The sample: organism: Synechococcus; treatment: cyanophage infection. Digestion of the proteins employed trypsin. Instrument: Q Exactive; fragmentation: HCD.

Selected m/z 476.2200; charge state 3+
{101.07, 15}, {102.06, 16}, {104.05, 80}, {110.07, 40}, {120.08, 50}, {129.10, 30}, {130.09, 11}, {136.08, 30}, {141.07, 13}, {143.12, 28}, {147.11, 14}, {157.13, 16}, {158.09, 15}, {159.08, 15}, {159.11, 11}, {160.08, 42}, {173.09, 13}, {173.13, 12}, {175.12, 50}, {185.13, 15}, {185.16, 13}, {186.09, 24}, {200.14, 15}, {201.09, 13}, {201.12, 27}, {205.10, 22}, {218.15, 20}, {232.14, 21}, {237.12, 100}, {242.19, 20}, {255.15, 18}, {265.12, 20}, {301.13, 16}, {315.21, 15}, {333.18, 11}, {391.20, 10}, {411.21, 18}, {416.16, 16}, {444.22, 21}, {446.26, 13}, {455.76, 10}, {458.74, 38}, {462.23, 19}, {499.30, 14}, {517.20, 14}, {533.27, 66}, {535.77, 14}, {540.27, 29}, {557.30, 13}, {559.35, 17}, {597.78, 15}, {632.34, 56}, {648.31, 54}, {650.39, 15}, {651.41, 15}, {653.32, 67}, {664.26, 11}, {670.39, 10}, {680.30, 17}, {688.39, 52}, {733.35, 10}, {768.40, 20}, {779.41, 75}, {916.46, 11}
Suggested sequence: MTDYHFVAASER (near certain, 99%)
Modifications: none
Molecular formula: C62H91N17O20S
Monoisotopic mass: 1425.6347 Da
Intensity explained: 48%
Bonds covered: 10 of 11
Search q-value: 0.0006
Neutral mass: 1425.638 Da
Fragment assignments:
{101.07, 15} ?, {102.06, 16} imm E, {104.05, 80} imm M, {110.07, 40} imm H, {120.08, 50} imm F, {129.10, 30} ?, {130.09, 11} ?, {136.08, 30} imm Y, {141.07, 13} internal AS-H2O, {143.12, 28} ?, {147.11, 14} ?, {157.13, 16} ?, {158.09, 15} y1-NH3, {159.08, 15} internal AS, {159.11, 11} ?, {160.08, 42} ?, {173.09, 13} ?, {173.13, 12} ?, {175.12, 50} y1, {185.13, 15} ?, {185.16, 13} ?, {186.09, 24} ?, {200.14, 15} ?, {201.09, 13} ?, {201.12, 27} ?, {205.10, 22} a2, {218.15, 20} ?, {232.14, 21} ?, {237.12, 100} ?, {242.19, 20} ?, {255.15, 18} ?, {265.12, 20} ?, {301.13, 16} internal YH, {315.21, 15} ?, {333.18, 11} ?, {391.20, 10} y3, {411.21, 18} ?, {416.16, 16} internal DYH, {444.22, 21} y4-H2O, {446.26, 13} ?, {455.76, 10} ?, {458.74, 38} y8++, {462.23, 19} y4, {499.30, 14} ?, {517.20, 14} internal TDYH, {533.27, 66} y5, {535.77, 14} ?, {540.27, 29} y9++, {557.30, 13} ?, {559.35, 17} ?, {597.78, 15} y10++, {632.34, 56} y6, {648.31, 54} y11++, {650.39, 15} ?, {651.41, 15} ?, {653.32, 67} ?, {664.26, 11} ?, {670.39, 10} ?, {680.30, 17} ?, {688.39, 52} ?, {733.35, 10} ?, {768.40, 20} ?, {779.41, 75} y7, {916.46, 11} y8